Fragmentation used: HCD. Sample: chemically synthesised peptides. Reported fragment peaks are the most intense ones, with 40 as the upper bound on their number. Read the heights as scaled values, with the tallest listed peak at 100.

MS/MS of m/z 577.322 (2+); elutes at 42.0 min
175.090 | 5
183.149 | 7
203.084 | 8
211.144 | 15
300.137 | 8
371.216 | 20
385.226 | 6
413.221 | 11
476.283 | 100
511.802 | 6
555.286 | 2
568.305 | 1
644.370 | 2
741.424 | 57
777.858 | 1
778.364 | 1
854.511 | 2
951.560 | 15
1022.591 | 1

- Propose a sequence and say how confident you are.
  {"MAPLPGAELVR": "99%"}

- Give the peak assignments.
  y6 at 644.370, y7 at 741.424, y7^2+ at 371.216, y8 at 854.511, y9 at 951.560, y9^2+ at 476.283, y10 at 1022.591, y10^2+ at 511.802, b2 at 203.084, b3 at 300.137, b4 at 413.221, a2 at 175.090, a4 at 385.226, PL-CO internal at 183.149, PL internal at 211.144

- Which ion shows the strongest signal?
  m/z 476.283 corresponds to y9^2+, i.e. the last 9 residues (PLPGAELVR), charge 2+.